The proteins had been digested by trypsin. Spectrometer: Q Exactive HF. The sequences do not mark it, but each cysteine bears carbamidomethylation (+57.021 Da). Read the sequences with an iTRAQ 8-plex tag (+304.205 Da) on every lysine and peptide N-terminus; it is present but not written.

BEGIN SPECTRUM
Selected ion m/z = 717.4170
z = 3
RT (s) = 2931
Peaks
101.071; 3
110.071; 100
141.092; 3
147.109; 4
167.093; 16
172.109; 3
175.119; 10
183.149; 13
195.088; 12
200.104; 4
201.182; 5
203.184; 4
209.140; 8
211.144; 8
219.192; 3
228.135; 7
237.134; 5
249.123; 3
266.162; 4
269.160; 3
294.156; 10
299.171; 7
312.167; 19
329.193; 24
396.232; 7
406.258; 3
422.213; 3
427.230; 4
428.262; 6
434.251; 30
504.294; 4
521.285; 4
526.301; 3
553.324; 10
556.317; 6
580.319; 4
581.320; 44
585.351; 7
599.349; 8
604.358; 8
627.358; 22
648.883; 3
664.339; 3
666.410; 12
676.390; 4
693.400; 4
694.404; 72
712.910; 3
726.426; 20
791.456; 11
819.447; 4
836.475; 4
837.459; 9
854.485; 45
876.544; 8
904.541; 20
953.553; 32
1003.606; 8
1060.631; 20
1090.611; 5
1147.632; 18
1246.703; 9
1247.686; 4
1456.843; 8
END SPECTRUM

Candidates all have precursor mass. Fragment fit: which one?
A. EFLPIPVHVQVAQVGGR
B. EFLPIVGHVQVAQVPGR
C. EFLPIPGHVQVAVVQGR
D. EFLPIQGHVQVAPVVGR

Candidate B.

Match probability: 0.99
Peaks accounted for:
* 175.119 = y1
* 329.193 = y3
* 428.262 = y4
* 556.317 = y5
* 627.358 = y6
* 726.426 = y7
* 854.485 = y8
* 953.553 = y9
* 1090.611 = y10
* 1147.632 = y11
* 1246.703 = y12
* 1456.843 = y14
* 434.251 = b1
* 581.320 = b2
* 694.404 = b3
* 791.456 = b4
* 904.541 = b5
* 1003.606 = b6
* 1060.631 = b7
* 599.349 = b8^2
* 648.883 = b9^2
* 712.910 = b10^2
* 312.167 = y3-17
* 837.459 = y8-17
* 676.390 = b3-18
* 406.258 = a1
* 553.324 = a2
* 666.410 = a3
* 876.544 = a5
* 167.093 = internal GH-28
* 172.109 = internal AQ-28
* 183.149 = internal LP-28
* 195.088 = internal GH
* 200.104 = internal AQ
* 209.140 = internal HV-28
* 211.144 = internal LP
* 228.135 = internal VQ
* 237.134 = internal HV
* 294.156 = internal VGH
* 299.171 = internal QVA
* 422.213 = internal GHVQ
* 427.230 = internal QVAQ
* 504.294 = internal PIVGH
* 101.071 = imm(Q)
* 110.071 = imm(H)